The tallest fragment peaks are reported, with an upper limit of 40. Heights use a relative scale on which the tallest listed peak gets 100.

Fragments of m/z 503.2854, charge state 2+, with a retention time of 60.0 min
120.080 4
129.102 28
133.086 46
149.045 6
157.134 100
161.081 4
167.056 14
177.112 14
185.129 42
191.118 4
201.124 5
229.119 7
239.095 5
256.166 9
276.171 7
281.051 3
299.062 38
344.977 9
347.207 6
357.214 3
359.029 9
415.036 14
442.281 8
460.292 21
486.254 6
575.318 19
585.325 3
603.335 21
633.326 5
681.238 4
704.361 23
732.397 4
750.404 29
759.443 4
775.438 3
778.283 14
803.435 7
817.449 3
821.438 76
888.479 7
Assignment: ALAFKLDEV, probability 99%
Formula: C47H76N10O14
Bonds covered: 5 of 8
Source protein: Sodium/bile acid cotransporter 4 (SLC10A4, Q96EP9)
Organism: Homo sapiens
Assignments: 157.134 -> a2 | 821.438 -> y7 | 185.129 -> b2 | 750.404 -> y6 | 460.292 -> internal LAFK | 603.335 -> y5 | 256.166 -> b3 | 229.119 -> y2-18 | 888.479 -> b8 | 276.171 -> internal FK | 803.435 -> y7-18 | 486.254 -> internal KLDE | 347.207 -> internal AFK | 732.397 -> y6-18 | 120.080 -> F immonium | 759.443 -> b7 | 357.214 -> internal KLD | 585.325 -> y5-18

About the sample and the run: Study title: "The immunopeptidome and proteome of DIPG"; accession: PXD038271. The sample originates from Homo sapiens. No digest: the peptides were measured without adding a protease.